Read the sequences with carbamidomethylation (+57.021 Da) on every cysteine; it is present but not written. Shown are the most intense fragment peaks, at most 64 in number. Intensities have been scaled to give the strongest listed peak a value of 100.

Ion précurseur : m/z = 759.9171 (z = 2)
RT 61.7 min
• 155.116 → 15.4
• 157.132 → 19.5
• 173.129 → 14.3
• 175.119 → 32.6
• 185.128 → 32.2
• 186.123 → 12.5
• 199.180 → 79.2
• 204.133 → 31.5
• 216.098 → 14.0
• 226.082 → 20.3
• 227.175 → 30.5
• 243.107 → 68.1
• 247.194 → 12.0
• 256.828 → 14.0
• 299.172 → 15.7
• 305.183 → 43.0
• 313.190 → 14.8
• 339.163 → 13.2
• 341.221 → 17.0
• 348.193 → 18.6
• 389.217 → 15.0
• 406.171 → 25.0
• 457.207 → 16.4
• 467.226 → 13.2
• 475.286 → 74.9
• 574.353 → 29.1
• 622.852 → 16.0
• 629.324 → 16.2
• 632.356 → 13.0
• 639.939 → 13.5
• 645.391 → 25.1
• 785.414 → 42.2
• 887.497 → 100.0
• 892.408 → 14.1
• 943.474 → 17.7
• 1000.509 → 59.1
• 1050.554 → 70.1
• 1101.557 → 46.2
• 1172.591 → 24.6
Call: LINQYGGQAVGLTGK, near certain, 99%
Mods: none | Formula: C67H111N19O21 | Calculated monoisotopic mass: 1517.8202 Da | Share of listed intensity explained: 58% | Cleavages seen: 10 of 14 | Protein: Acetylglutamate kinase (argB, Q1LS50) | Protein positions: 129-143 | Taxon: Cupriavidus metallidurans | Precursor neutral mass: 1517.820 Da | Specificity: one end was not made by the enzyme | Residues the ladder does not order: G6-Q8, G14-K15
Peak annotations:
• 155.116 → 15.4 <?>
• 157.132 → 19.5 <?>
• 173.129 → 14.3 <?>
• 175.119 → 32.6 <?>
• 185.128 → 32.2 <?>
• 186.123 → 12.5 <y2-H2O>
• 199.180 → 79.2 <a2>
• 204.133 → 31.5 <y2>
• 216.098 → 14.0 <?>
• 226.082 → 20.3 <?>
• 227.175 → 30.5 <b2>
• 243.107 → 68.1 <int. NQ>
• 247.194 → 12.0 <?>
• 256.828 → 14.0 <?>
• 299.172 → 15.7 <int. QAV>
• 305.183 → 43.0 <y3>
• 313.190 → 14.8 <?>
• 339.163 → 13.2 <?>
• 341.221 → 17.0 <b3>
• 348.193 → 18.6 <?>
• 389.217 → 15.0 <?>
• 406.171 → 25.0 <int. NQY>
• 457.207 → 16.4 <?>
• 467.226 → 13.2 <?>
• 475.286 → 74.9 <y5>
• 574.353 → 29.1 <y6>
• 622.852 → 16.0 <?>
• 629.324 → 16.2 <?>
• 632.356 → 13.0 <?>
• 639.939 → 13.5 <?>
• 645.391 → 25.1 <y7>
• 785.414 → 42.2 <?>
• 887.497 → 100.0 <y10>
• 892.408 → 14.1 <?>
• 943.474 → 17.7 <?>
• 1000.509 → 59.1 <?>
• 1050.554 → 70.1 <y11>
• 1101.557 → 46.2 <b11>
• 1172.591 → 24.6 <?>

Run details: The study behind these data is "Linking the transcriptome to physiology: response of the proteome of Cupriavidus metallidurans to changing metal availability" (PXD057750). Sample organism: Cupriavidus metallidurans CH34. Recorded for this sample: medium: Tris-buffered mineral salt medium with sodium gluconate. Peptides were produced with trypsin as the protease. Spectra were acquired by HCD fragmentation; the instrument was Orbitrap Exploris 480.